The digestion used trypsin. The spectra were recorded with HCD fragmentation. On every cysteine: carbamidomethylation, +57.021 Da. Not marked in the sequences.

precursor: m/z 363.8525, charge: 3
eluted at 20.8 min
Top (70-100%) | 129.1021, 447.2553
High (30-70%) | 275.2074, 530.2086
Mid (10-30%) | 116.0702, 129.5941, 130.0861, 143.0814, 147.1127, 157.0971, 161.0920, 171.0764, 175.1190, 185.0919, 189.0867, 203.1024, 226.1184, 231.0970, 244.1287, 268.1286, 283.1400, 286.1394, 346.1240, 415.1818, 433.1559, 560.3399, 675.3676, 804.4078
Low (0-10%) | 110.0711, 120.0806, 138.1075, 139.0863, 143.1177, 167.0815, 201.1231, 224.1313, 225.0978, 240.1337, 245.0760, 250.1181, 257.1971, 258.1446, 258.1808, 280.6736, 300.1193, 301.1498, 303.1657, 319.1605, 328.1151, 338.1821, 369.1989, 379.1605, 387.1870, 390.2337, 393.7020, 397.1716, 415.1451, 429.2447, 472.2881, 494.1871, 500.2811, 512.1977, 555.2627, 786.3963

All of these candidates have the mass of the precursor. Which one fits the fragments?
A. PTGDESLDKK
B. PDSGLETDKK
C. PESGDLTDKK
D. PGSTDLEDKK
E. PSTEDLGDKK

Selected: E, PSTEDLGDKK.

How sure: firm
Peak identities:
147.1127 → y1
275.2074 → y2
138.1075 → y2^2
390.2337 → y3
447.2553 → y4
224.1313 → y4^2
560.3399 → y5
280.6736 → y5^2
675.3676 → y6
804.4078 → y7
185.0919 → b2
286.1394 → b3
415.1818 → b4
530.2086 → b5
129.1021 → y1-H2O
130.0861 → y1-NH3
257.1971 → y2-H2O
258.1808 → y2-NH3
129.5941 → y2-NH3^2
429.2447 → y4-H2O
786.3963 → y7-H2O
393.7020 → y7-H2O^2
167.0815 → b2-H2O
268.1286 → b3-H2O
397.1716 → b4-H2O
512.1977 → b5-H2O
157.0971 → a2
258.1446 → a3
387.1870 → a4
161.0920 → int(ST-CO)
171.0764 → int(ST-H2O)
189.0867 → int(ST)
203.1024 → int(TE-CO)
231.0970 → int(TE)
244.1287 → int(DK)
245.0760 → int(ED)
301.1498 → int(GDK)
328.1151 → int(TED-H2O)
346.1240 → int(TED)
433.1559 → int(STED)